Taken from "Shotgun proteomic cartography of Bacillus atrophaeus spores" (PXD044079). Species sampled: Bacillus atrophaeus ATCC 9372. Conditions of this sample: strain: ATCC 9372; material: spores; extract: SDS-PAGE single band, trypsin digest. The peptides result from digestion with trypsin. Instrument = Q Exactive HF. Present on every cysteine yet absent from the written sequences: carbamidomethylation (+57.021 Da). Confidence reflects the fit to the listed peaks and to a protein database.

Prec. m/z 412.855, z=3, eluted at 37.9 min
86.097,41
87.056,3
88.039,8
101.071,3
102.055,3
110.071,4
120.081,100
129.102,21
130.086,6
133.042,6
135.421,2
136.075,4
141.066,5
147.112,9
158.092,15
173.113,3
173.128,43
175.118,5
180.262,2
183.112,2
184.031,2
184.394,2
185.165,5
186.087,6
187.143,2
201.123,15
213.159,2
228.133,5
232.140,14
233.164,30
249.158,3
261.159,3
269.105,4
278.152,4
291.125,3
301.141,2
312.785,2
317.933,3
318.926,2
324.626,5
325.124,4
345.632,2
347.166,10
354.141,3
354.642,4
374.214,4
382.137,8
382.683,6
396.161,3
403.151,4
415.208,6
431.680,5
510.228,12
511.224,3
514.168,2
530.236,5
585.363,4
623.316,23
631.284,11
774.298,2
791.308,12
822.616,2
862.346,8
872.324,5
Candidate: FLNACTDHMK (confidence 0.99)
PTMs: only the fixed ones | Calculated mass: 1235.5427 Da | Explained intensity: 59% | Precursor neutral mass: 1235.543 Da | Order taken from the database: F1-L2
Peak labels: {"immonium L/I": 86.097, "immonium N": 87.056, "immonium D": 88.039, "immonium H": 110.071, "immonium F": 120.081, "y1-H2O": 129.102, "y1-NH3": 130.086, "immonium C(cam)": 133.042, "y1": 147.112, "NA-CO internal": 158.092, "NA internal": 186.087, "LN internal": 228.133, "a2": 233.164, "b2": 261.159, "HM internal": 269.105, "y2": 278.152, "TDH internal": 354.141, "y6(2+)": 396.161, "y3": 415.208, "y7(2+)": 431.680, "CTDH internal": 514.168, "y4": 530.236, "y5": 631.284, "y6-NH3": 774.298, "y6": 791.308, "y7": 862.346}